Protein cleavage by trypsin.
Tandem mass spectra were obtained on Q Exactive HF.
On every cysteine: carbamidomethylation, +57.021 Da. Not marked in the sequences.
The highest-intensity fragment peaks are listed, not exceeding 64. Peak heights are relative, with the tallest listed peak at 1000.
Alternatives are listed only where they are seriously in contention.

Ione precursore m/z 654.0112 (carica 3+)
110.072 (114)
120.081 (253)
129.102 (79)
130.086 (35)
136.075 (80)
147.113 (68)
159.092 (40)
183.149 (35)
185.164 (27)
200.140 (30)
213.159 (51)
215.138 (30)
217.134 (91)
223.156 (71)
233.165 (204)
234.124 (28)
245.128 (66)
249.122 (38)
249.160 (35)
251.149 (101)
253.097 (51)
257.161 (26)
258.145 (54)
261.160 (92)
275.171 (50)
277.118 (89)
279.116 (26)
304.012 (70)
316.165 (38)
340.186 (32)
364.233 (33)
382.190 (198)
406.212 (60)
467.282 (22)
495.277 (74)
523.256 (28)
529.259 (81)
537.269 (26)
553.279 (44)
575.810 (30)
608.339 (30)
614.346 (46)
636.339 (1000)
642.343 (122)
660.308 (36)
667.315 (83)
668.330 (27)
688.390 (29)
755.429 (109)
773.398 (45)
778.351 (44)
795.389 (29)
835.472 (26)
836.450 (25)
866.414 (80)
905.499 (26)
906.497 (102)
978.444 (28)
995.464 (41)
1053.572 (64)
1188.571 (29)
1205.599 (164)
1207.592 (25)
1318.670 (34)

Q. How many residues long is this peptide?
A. It has 16 residues.

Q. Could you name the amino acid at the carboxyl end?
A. It is lysine (K).

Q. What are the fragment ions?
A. y1 at 147.11, y2 at 275.17, y3 at 406.21, y4 at 553.28, y5 at 667.32, y6 at 795.39, y7 at 866.41, y8 at 995.46, y10 at 1205.60, y11 at 1318.67, b2 at 261.16, b5 at 642.34, b6 at 755.43, y1-18 at 129.10, y1-17 at 130.09, y2-18 at 257.16, y2-17 at 258.15, y6-17 at 778.35, y8-17 at 978.44, y10-17 at 1188.57, a2 at 233.17, a5 at 614.35, internal PLE at 340.19, internal IHL at 364.23, internal MIH at 382.19, internal MIHL at 495.28, internal FMIH at 529.26, imm H at 110.07, imm F at 120.08

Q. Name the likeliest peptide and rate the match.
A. IFMIHLPLEAQNFMQK, near certain